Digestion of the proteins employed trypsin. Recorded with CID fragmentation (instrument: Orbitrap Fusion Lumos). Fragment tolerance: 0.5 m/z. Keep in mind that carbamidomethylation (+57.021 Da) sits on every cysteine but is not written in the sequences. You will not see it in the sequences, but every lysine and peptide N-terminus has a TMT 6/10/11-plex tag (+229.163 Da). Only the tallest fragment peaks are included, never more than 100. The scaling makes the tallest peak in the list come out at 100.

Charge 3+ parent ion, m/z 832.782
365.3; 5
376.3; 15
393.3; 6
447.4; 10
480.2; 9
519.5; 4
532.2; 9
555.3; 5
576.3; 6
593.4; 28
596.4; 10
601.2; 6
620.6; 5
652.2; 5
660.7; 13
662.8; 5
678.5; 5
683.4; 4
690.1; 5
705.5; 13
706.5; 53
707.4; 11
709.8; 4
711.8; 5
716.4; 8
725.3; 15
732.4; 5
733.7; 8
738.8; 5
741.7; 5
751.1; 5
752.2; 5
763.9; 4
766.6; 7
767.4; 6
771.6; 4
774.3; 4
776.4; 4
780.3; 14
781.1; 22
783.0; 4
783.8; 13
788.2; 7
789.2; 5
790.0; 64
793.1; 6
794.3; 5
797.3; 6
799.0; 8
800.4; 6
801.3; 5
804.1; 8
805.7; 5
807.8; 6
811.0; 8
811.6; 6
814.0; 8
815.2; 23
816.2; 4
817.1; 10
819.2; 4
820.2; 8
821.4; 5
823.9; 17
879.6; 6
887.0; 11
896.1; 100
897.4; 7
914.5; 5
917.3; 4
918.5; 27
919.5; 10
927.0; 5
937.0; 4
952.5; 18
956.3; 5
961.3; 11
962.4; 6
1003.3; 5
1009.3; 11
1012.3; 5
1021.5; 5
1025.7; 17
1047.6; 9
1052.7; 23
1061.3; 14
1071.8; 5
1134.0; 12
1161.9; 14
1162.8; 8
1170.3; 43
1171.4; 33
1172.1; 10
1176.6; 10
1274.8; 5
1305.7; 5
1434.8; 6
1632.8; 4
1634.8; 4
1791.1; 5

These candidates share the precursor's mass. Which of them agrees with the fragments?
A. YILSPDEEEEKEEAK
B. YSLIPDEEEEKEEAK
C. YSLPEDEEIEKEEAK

B, sequence YSLIPDEEEEKEEAK. Matched ions (b and y): 22 for A, 26 for B and 20 for C.

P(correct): 0.99
Ions assigned: 365.3 [a1]; 376.3 [y1]; 393.3 [b1]; 447.4 [y2]; 480.2 [b2]; 593.4 [b3]; 596.4 [y6(2+)]; 660.7 [y7(2+)]; 678.5 [a4]; 705.5 [y4]; 706.5 [b4]; 707.4 [b4 M+1]; 725.3 [y8(2+)]; 781.1 [y9-H2O(2+)]; 790.0 [y9(2+)]; 887.0 [y11-H2O(2+)]; 896.1 [y11(2+)]; 918.5 [b6]; 919.5 [b6 M+1]; 961.3 [b12(2+)]; 1009.3 [y13(2+)]; 1025.7 [b13(2+)]; 1047.6 [b7]; 1052.7 [y14(2+)]; 1061.3 [b14(2+)]; 1176.6 [b8]; 1305.7 [b9]; 1434.8 [b10]